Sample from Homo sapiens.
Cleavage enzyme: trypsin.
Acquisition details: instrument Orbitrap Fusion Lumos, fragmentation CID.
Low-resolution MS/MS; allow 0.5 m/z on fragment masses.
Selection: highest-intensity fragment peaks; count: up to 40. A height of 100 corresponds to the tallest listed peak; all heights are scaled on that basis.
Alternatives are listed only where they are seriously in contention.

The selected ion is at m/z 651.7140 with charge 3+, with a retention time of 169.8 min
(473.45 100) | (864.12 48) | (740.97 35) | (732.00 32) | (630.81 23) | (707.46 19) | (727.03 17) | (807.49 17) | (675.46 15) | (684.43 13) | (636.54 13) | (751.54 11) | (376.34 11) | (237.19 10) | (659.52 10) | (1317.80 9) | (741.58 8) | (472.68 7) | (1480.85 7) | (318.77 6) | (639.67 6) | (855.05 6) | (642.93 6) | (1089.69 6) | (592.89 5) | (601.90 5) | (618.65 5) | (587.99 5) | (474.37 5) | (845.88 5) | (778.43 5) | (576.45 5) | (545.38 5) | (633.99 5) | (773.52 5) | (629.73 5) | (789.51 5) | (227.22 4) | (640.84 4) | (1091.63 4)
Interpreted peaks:
376.34: y_1
473.45: y_2
237.19: y_2++
636.54: y_3
318.77: y_3++
751.54: y_4
707.46: y_10++
807.49: y_12++
864.12: y_13++
576.45: y_13+++
227.22: b_2
1089.69: b_10
545.38: b_10++
601.90: b_11++
1317.80: b_12
659.52: b_12++
1480.85: b_13
740.97: b_13++
789.51: b_14++
855.05: y_13-H2O++
592.89: b_11-H2O++
732.00: b_13-H2O++
474.37: y_2 M+1
Hits:
#1 LLLSIPHSDLLDYPK[+229.1629]: very high
Mods: a TMT 6/10/11-plex tag on K15 | Chemical formula: C89[13C]4H150N19[15N]O25 | Calculated mass: 1952.1186 Da | Explained intensity: 73% | Backbone bonds with an ion: 8 of 14 | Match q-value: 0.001 | From protein: Exportin-7 (XPO7, Q9UIA9) | Order not shown by the fragments: S4-I5, P6-L10